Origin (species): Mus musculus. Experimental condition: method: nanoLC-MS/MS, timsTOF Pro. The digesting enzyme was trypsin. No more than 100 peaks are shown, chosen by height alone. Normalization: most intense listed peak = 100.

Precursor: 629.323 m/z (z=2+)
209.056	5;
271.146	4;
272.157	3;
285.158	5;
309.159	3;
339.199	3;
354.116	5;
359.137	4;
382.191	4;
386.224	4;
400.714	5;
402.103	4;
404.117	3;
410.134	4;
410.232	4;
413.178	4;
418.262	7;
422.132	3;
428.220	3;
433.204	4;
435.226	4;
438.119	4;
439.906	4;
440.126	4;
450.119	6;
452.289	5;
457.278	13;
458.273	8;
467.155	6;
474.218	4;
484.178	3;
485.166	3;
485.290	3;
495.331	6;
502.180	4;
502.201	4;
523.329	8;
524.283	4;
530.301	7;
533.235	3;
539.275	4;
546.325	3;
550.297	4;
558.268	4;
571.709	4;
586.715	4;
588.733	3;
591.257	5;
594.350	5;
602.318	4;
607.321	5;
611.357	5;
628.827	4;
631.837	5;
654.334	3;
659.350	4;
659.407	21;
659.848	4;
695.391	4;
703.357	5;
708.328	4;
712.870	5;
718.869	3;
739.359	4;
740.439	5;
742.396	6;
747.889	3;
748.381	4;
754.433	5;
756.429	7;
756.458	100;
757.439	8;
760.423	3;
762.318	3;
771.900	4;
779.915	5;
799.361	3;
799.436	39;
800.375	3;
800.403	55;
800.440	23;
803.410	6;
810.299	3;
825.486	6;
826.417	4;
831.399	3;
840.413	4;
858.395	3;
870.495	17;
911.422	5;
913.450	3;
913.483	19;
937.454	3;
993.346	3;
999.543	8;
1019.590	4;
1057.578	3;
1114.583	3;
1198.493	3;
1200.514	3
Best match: GSNENPLQALSK - 99%
Modifications: none
Elemental formula: C52H88N16O20
Calculated monoisotopic mass: 1256.6361 Da
Cleavages seen: 7 of 11
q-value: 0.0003
Taxon: Mus musculus
Order taken from the database: G1-N3, L10-K12
Peak assignments: 272.157 ALS internal, 339.199 PLQ internal, 418.262 y4, 484.178 b5-H2O, 485.166 b5-NH3, 502.180 b5, 546.325 y5, 659.407 y6, 756.458 y7, 870.495 y8, 911.422 b9, 999.543 y9